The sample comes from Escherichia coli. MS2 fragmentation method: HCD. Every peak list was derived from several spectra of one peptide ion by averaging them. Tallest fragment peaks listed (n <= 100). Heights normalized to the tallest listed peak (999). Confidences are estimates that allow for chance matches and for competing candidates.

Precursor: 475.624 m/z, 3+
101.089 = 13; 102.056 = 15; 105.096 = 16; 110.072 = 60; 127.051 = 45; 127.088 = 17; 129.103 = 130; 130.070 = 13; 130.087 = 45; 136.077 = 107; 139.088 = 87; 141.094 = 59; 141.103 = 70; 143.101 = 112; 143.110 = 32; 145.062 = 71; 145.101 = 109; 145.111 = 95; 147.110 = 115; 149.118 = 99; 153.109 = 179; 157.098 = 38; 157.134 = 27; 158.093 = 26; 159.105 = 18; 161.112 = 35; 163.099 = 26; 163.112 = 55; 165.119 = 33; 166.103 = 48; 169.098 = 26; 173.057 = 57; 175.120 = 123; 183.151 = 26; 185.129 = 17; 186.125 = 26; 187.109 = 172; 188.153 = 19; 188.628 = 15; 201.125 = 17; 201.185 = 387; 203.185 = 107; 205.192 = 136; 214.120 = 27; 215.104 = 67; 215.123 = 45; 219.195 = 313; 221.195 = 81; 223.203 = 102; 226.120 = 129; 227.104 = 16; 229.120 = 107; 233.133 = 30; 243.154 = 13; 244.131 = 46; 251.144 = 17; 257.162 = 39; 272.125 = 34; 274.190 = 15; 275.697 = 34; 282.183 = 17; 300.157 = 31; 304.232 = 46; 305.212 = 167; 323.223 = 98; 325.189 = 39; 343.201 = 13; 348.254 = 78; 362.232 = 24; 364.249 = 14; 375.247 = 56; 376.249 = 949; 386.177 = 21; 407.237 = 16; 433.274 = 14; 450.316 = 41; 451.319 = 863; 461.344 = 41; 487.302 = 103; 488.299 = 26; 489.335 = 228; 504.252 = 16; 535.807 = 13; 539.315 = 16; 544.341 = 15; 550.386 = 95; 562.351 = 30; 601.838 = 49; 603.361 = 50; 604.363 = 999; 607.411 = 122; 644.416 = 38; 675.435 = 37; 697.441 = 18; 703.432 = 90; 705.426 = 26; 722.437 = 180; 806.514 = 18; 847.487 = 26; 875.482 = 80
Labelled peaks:
* 604.363 = b3
* 376.249 = b1
* 451.319 = y1
* 489.335 = b2
* 722.437 = y4
* 187.109 = internal DV-CO
* 305.212 = whole tag
* 129.103 = internal GV-CO
* 607.411 = y3
* 229.120 = internal ID
* 550.386 = y2
* 703.432 = b4
* 875.482 = b6
* 348.254 = a1
* 145.062 = internal N[+0.9840]G-CO
* 215.104 = internal DV
* 173.057 = internal N[+0.9840]G
* 461.344 = a2
* 157.098 = internal GV
* 675.435 = a4
* 272.125 = internal VN[+0.9840]G
* 275.697 = y2(2+)
* 847.487 = a6
* 201.125 = internal ID-CO
Match: [+304.2054]-AIDVN[+0.9840]GVK[+304.2054]
Probability: 99%
Next best: none found
PTMs: an iTRAQ 8-plex tag on the N-terminus, deamidation on N5 and an iTRAQ 8-plex tag on K8; Calculated monoisotopic mass: 1423.8496 Da; Backbone bonds with an ion: 7 of 7; Source protein: Alanine--tRNA ligase (alaS, P00957); Species: Escherichia coli